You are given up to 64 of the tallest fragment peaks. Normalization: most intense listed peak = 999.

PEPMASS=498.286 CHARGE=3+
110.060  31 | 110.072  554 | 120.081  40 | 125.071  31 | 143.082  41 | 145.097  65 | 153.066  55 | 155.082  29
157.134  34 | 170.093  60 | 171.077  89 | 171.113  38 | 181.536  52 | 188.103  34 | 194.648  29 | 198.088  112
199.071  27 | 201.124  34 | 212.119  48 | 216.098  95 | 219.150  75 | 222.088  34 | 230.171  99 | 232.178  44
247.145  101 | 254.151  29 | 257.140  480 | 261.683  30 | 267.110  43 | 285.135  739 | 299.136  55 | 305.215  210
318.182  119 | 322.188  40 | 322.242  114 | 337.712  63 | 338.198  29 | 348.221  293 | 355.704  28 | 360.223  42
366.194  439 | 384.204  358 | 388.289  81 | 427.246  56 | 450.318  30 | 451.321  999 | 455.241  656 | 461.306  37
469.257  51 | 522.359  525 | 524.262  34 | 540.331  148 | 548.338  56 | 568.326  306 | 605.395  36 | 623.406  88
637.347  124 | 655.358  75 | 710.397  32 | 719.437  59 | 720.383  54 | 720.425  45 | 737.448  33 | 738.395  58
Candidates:
* HFVALSTNTAK[TMTpro] | confident, 99%
Intensity explained: 78%
Precursor neutral mass: 1491.836 Da
Interpreted peaks:
mz,ion
110.072,imm(H)
120.081,imm(F)
171.113,int VA
188.103,int TN-CO
198.088,int TN-H2O
201.124,int LS
216.098,int TN
219.150,int FV-CO
247.145,int FV
257.140,a2
261.683,y2 2+
285.135,b2
305.215,cleaved tag
318.182,int FVA
360.223,y4-H2O 2+
366.194,b3-H2O
384.204,b3
427.246,a4
451.321,y1
455.241,b4
522.359,y2
540.331,a5
568.326,b5
605.395,y3-H2O
623.406,y3
637.347,b6-H2O
655.358,b6
719.437,y4-H2O
720.425,y4-NH3
737.448,y4
738.395,b7-H2O

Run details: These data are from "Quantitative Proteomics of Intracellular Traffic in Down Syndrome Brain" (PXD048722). The sample was taken from Mus musculus. Experimental condition: strain: Ts65Dn x B6C3F1 offspring; material: cerebral cortex synaptic fraction; extract: Triton-insoluble synaptic fraction. The digestion used trypsin. Instrument | Orbitrap Fusion.